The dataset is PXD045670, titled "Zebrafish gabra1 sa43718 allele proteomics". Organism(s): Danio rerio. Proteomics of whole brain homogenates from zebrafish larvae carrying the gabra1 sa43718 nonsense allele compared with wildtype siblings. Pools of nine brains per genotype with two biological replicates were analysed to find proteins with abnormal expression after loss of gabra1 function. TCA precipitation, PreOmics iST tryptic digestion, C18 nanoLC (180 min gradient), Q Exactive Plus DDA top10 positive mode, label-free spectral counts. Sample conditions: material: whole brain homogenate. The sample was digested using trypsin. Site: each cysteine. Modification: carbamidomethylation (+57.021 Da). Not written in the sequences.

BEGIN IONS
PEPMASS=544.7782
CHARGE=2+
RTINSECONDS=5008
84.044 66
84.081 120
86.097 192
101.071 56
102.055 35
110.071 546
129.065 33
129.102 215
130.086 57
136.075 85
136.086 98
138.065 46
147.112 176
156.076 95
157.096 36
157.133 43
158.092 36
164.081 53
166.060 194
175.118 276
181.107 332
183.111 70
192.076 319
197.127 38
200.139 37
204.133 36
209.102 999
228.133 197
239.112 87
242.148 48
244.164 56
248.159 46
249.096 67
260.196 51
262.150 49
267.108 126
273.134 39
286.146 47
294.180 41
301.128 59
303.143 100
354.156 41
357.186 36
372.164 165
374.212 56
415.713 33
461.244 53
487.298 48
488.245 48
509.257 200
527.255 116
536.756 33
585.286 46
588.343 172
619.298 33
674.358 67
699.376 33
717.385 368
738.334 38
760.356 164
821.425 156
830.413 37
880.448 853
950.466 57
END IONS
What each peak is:
y1 175.118
y3 374.212
y4 487.298
y5 588.343
y6 717.385
y7 880.448
y8^2 509.257
b2 209.102
b3 372.164
y1-NH3 158.092
y2-NH3 286.146
y3-NH3 357.186
y6-H2O 699.376
b3-H2O 354.156
a2 181.107
internal HY-CO 273.134
internal HY 301.128
E-H2O immonium 84.044
L/I immonium 86.097
Q immonium 101.071
E immonium 102.055
H immonium 110.071
Y immonium 136.075
Leading candidate: AHYETLAQR
Conf.: 0.99
Explained intensity: 58%
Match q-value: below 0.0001
Protein match: Uncharacterized protein LOC566445 (si:dkey-183i3.5, A0AB13A9X0)
Position in protein: 339-347
Species: Danio rerio
Stretches of unproven order: A7-Q8